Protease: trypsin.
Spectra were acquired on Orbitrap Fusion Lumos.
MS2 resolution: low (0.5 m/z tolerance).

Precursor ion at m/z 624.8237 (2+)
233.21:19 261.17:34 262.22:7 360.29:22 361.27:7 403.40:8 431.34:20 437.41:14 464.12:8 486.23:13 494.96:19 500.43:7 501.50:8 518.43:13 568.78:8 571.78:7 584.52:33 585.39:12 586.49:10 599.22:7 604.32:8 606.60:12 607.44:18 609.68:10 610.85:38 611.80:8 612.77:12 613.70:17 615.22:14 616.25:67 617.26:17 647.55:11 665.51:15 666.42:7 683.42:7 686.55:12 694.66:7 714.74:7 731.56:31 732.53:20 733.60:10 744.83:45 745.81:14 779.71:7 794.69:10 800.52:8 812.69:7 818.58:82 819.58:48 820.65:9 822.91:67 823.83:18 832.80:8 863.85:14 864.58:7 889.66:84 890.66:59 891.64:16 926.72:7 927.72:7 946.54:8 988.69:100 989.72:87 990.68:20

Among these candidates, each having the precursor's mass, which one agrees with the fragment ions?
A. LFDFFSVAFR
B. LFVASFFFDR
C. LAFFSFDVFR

(B)
The number of matched b and y ions is 6 for A, 14 for B and 3 for C.

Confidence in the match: firm, 99%
Fragment assignments: {"233.21": "a2", "261.17": "b2", "360.29": "b3", "361.27": "b3 13C", "403.40": "a4", "431.34": "b4", "437.41": "y3", "494.96": "y8++", "500.43": "b5-H2O", "518.43": "b5", "584.52": "y4", "585.39": "y4 13C", "616.25": "parent-H2O++", "647.55": "b6-H2O", "665.51": "b6", "666.42": "b6 13C", "731.56": "y5", "794.69": "b7-H2O", "800.52": "y6-H2O", "812.69": "b7", "818.58": "y6", "819.58": "y6 13C", "889.66": "y7", "890.66": "y7 13C", "988.69": "y8"}